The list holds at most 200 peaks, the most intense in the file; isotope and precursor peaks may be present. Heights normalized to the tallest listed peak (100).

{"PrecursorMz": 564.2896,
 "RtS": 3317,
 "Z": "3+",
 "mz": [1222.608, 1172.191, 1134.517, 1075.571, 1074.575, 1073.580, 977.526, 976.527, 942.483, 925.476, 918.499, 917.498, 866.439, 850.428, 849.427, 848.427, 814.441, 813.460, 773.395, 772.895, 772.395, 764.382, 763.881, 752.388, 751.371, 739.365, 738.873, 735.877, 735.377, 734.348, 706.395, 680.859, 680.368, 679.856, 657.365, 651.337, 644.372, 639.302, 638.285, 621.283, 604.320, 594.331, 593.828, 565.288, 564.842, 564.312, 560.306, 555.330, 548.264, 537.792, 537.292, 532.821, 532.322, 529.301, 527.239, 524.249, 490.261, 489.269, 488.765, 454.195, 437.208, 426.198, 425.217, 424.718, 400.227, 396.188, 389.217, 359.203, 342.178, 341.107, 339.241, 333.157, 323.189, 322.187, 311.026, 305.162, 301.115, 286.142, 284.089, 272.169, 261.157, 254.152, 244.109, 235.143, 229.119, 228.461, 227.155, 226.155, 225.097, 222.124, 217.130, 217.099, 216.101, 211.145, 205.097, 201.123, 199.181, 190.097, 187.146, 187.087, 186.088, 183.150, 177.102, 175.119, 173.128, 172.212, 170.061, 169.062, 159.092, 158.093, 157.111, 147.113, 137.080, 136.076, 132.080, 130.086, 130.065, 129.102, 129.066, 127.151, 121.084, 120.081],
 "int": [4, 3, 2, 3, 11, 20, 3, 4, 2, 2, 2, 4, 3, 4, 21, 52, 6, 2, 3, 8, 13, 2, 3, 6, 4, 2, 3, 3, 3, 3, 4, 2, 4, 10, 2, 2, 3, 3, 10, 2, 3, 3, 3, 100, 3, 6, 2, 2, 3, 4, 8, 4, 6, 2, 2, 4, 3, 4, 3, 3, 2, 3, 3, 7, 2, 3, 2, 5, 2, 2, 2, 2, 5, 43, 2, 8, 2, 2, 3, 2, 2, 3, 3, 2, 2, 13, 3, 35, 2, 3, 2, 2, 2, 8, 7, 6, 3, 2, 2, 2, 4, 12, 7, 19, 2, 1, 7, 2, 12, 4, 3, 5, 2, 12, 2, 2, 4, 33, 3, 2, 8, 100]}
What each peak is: 175.119 y1+, 322.187 y2+, 437.208 y3+, 524.249 y4+, 638.285 y5+, 751.371 y6+, 848.427 y7+, 424.718 y7++, 976.527 y8+, 488.765 y8++, 1073.580 y9+, 537.292 y9++, 593.828 y10++, 651.337 y11++, 679.856 y12++, 772.395 y14++, 205.097 b2+, 333.157 b3+, 158.093 y1-NH3+, 734.348 y6-NH3+, 735.377 y13-NH3++, 763.881 y14-NH3++, 187.087 b2-H2O+, 177.102 a2+, 305.162 a3+, 183.150 internal LP-CO, 186.088 internal GQ, 201.123 internal DL-CO, 211.145 internal LP, 226.155 internal PK, 229.119 internal DL, 286.142 internal GDL, 301.115 internal QGD, 339.241 internal LPK, 120.081 imm(F), 121.084 imm(F) isotope, 323.189 y2+ isotope, 425.217 y7++ isotope, 489.269 y8++ isotope, 537.792 y9++ isotope, 594.331 y10++ isotope, 735.877 y13-NH3++ isotope, 764.382 y14-NH3++ isotope, 772.895 y14++ isotope, 773.395 y14++ 2nd isotope, 849.427 y7+ isotope, 850.428 y7+ 2nd isotope, 977.526 y8+ isotope, 1074.575 y9+ isotope, 1075.571 y9+ 2nd isotope
Possible peptides:
  FGQGDLPKPINSDFR (prob. 99%)
Elemental formula: C76H115N21O23; Calculated monoisotopic mass: 1689.8475 Da; Matched intensity: 58%; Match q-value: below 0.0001; Taxon: Homo sapiens; Neutral mass: 1689.847 Da; Residues whose order the peaks leave open: none

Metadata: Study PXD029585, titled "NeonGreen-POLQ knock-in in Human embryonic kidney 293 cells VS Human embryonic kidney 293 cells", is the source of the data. The sample was obtained from Homo sapiens. Recorded for this sample: strain: HEK-293T; material: nuclear extract; extract: mNeonGreen-Trap immunoprecipitation. Enzyme: trypsin. For these measurements the instrument was Orbitrap Exploris 480 and fragmentation was done by HCD.